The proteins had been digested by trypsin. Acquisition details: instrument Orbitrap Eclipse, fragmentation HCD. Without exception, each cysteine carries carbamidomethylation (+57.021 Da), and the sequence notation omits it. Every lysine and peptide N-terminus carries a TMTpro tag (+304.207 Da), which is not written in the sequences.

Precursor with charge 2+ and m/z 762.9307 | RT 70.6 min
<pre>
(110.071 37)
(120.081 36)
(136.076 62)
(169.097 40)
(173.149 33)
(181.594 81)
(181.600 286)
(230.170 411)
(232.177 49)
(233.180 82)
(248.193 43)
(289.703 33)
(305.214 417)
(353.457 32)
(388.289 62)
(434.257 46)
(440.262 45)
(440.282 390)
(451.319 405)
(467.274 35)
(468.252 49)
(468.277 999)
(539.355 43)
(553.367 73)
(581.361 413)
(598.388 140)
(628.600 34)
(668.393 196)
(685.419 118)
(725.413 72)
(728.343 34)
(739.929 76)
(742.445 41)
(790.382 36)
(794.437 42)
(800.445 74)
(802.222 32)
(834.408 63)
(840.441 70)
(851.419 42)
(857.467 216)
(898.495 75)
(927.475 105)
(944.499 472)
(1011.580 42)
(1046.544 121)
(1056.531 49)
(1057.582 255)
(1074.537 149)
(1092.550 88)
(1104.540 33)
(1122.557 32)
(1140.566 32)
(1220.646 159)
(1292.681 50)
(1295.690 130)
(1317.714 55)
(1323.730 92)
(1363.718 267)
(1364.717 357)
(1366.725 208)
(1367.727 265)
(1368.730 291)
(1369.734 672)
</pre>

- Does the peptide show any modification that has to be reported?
  Yes, it bears formylation on S5.

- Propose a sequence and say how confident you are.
  YISGS[Formyl]SFK, 85%; alternatively YISGSS[Formyl]FK, 5%
Positional isomers that this scan does not fully resolve.

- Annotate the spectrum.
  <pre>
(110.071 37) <unassigned>
(120.081 36) <immonium F>
(136.076 62) <immonium Y>
(169.097 40) <unassigned>
(173.149 33) <unassigned>
(181.594 81) <unassigned>
(181.600 286) <unassigned>
(230.170 411) <unassigned>
(232.177 49) <unassigned>
(233.180 82) <unassigned>
(248.193 43) <unassigned>
(289.703 33) <unassigned>
(305.214 417) <tag ion>
(353.457 32) <unassigned>
(388.289 62) <unassigned>
(434.257 46) <unassigned>
(440.262 45) <unassigned>
(440.282 390) <a1>
(451.319 405) <y1>
(467.274 35) <unassigned>
(468.252 49) <unassigned>
(468.277 999) <b1>
(539.355 43) <unassigned>
(553.367 73) <a2>
(581.361 413) <b2>
(598.388 140) <y2>
(628.600 34) <unassigned>
(668.393 196) <b3>
(685.419 118) <y3>
(725.413 72) <b4>
(728.343 34) <unassigned>
(739.929 76) <unassigned>
(742.445 41) <unassigned>
(790.382 36) <unassigned>
(794.437 42) <unassigned>
(800.445 74) <y4>
(802.222 32) <unassigned>
(834.408 63) <unassigned>
(840.441 70) <b5>
(851.419 42) <unassigned>
(857.467 216) <y5>
(898.495 75) <unassigned>
(927.475 105) <b6>
(944.499 472) <y6>
(1011.580 42) <unassigned>
(1046.544 121) <a7>
(1056.531 49) <b7-H2O>
(1057.582 255) <y7>
(1074.537 149) <b7>
(1092.550 88) <unassigned>
(1104.540 33) <unassigned>
(1122.557 32) <unassigned>
(1140.566 32) <unassigned>
(1220.646 159) <unassigned>
(1292.681 50) <unassigned>
(1295.690 130) <unassigned>
(1317.714 55) <unassigned>
(1323.730 92) <unassigned>
(1363.718 267) <unassigned>
(1364.717 357) <unassigned>
(1366.725 208) <unassigned>
(1367.727 265) <unassigned>
(1368.730 291) <unassigned>
(1369.734 672) <unassigned>
</pre>

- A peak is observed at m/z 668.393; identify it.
  The peak at m/z 668.393 belongs to b3, i.e. the first 3 residues (YIS), charge 1+.

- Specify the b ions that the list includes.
  b1, b2, b3, b4, b5, b6 and b7.